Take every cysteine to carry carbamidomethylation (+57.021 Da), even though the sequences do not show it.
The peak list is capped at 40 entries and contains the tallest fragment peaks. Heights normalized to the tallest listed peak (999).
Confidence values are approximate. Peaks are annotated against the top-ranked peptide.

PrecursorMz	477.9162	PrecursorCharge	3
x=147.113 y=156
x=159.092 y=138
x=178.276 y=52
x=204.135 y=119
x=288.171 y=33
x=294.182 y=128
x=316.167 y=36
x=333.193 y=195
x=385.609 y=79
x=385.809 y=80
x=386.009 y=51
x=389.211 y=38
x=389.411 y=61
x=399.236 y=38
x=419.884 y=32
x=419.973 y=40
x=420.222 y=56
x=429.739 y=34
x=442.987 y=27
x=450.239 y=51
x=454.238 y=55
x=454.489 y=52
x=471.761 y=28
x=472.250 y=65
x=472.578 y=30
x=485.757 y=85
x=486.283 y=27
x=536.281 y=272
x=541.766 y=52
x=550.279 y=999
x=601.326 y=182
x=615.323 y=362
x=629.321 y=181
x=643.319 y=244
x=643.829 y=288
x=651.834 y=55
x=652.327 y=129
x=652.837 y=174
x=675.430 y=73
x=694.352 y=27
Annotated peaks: 147.113 = y1 +K, 333.193 = y2 +W, 399.236 = b3 +RLE, 450.239 = b7^2+, 485.757 = b8^2+ +A, 550.279 = b9^2+ +E, 643.319 = b10^2+ +W, 316.167 = y2-NH3, 629.321 = y10-H2O^2+, 541.766 = b9-NH3^2+, 159.092 = W immonium
Peptide: RLESQREAEWK, 0.99
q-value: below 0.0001
Order not fixed by the main ion series: R1-E3, S4-E7

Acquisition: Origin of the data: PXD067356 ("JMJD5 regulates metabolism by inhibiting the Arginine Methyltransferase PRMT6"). Species listed for the study: Homo sapiens and Mus musculus. The sample: genotype: JMJD5 wild type. The protease here was trypsin. MS2 spectra: HCD, acquired on Orbitrap Fusion Lumos.